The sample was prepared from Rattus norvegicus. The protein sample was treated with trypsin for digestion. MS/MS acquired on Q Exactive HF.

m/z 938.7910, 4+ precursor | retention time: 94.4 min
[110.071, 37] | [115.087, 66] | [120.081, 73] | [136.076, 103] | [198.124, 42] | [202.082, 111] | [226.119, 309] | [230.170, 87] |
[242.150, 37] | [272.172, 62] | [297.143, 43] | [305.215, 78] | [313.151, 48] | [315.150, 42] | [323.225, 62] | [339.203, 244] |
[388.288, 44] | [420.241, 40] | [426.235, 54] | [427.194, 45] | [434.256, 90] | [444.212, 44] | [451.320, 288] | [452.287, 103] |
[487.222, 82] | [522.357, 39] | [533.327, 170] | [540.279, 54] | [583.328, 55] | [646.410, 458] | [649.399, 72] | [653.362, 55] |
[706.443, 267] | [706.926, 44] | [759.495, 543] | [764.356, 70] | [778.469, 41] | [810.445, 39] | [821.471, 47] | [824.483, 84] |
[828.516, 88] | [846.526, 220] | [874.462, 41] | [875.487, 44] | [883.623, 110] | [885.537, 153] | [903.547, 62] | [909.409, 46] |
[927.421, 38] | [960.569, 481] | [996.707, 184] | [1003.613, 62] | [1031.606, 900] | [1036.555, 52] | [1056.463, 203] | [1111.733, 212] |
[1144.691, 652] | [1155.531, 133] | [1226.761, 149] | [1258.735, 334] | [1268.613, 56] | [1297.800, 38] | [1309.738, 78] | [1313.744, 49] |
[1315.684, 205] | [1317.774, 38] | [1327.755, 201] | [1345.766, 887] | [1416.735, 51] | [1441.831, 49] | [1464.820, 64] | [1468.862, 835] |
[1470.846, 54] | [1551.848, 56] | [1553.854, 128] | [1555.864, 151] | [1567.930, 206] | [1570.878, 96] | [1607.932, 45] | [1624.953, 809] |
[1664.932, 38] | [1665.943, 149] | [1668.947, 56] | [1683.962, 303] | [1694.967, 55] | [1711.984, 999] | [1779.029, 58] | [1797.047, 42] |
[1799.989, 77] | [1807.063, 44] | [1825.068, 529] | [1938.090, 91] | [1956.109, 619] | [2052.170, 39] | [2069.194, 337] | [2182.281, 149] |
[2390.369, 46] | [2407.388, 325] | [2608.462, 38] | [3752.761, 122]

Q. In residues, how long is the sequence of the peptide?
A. A total of 28 residues.

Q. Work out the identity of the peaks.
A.
451.320  y1 +K(+304.21)
883.623  y2 +K(+304.21)
996.707  y3 +L
1111.733  y4 +D
1226.761  y5 +D
1297.800  y6 +A
649.399  y6++
1468.862  y8 +GN
1567.930  y9 +V
1624.953  y10 +G
1711.984  y11 +S
1825.068  y12 +L
1956.109  y13 +M
2069.194  y14 +L
2182.281  y15 +L
2407.388  y17 +PQ
2608.462  y19 +NS
434.256  b1 +(+304.21)-E
533.327  b2 +V
646.410  b3 +I
759.495  b4 +L
846.526  b5 +S
903.547  b6 +G
960.569  b7 +G
1031.606  b8 +A
1144.691  b9 +I
1258.735  b10 +N
1345.766  b11 +S
1570.878  b13 +PQ
1683.962  b14 +L
1797.047  b15 +L
1607.932  y10-NH3
1694.967  y11-NH3
1807.063  y12-H2O
1938.090  y13-H2O
2052.170  y14-NH3
2390.369  y17-NH3
828.516  b5-H2O
885.537  b6-H2O
1327.755  b11-H2O
1665.943  b14-H2O
1779.029  b15-H2O
1003.613  a8
1317.774  a11
198.124  PQ-CO internal
202.082  NS internal
226.119  PQ internal
242.150  QL internal
313.151  SPQ internal
339.203  PQL internal
426.235  SPQL internal
427.194  NSPQ internal
452.287  PQLL internal
583.328  PQLLM internal
305.215  tag ion

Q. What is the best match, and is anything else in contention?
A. (+304.21)-EVILSGGAINSPQLLMLSGVGNADDLK(+304.21)K(+304.21) - 0.99

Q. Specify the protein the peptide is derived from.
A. Choline dehydrogenase, mitochondrial (Chdh, Q6UPE0), residues 296 to 323; it is shared, with other genes numbering 1.